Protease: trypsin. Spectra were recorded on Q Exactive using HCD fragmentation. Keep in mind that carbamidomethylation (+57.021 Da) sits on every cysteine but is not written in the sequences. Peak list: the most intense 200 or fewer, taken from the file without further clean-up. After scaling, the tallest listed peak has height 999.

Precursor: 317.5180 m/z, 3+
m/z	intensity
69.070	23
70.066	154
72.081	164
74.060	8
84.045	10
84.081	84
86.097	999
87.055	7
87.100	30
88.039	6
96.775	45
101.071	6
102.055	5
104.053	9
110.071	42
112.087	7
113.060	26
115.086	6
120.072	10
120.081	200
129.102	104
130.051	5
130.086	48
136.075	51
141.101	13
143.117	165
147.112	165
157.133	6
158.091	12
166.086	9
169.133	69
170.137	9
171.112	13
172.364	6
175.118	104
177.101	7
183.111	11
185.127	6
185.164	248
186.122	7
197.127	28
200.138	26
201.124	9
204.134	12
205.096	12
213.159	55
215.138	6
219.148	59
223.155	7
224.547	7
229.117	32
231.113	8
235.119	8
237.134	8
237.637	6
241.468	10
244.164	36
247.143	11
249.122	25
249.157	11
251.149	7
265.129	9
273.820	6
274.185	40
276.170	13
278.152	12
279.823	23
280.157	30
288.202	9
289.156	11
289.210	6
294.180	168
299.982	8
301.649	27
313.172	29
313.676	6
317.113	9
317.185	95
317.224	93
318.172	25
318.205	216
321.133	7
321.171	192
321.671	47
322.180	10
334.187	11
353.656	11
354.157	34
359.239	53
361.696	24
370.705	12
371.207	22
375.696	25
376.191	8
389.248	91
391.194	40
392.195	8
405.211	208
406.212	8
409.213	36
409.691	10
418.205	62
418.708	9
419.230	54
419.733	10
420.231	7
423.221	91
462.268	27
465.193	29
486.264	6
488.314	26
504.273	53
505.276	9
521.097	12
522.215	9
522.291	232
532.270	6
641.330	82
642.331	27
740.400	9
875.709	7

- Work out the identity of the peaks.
  175.118 -> y1 +R, 391.194 -> y3 +SE, 504.273 -> y4 +L, 641.330 -> y5 +H, 321.171 -> y5^2, 740.400 -> y6 +V, 370.705 -> y6^2, 419.230 -> y7^2 +P, 279.823 -> y7^3, 158.091 -> y1-NH3, 486.264 -> y4-H2O, 361.696 -> y6-H2O^2, 334.187 -> internal-PVH, 70.066 -> P immonium, 72.081 -> V immonium, 84.045 -> E-H2O immonium, 86.097 -> L/I immonium, 102.055 -> E immonium, 110.071 -> H immonium, 112.087 -> R-NH3 immonium, 87.100 -> L/I immonium M+1, 321.671 -> y5^2 M+1, 392.195 -> y3 M+1, 419.733 -> y7^2 M+1, 420.231 -> y7^2 M+2, 505.276 -> y4 M+1, 642.331 -> y5 M+1

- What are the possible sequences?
  LPVHLSER
Match probability: 0.99
Runners-up: nothing close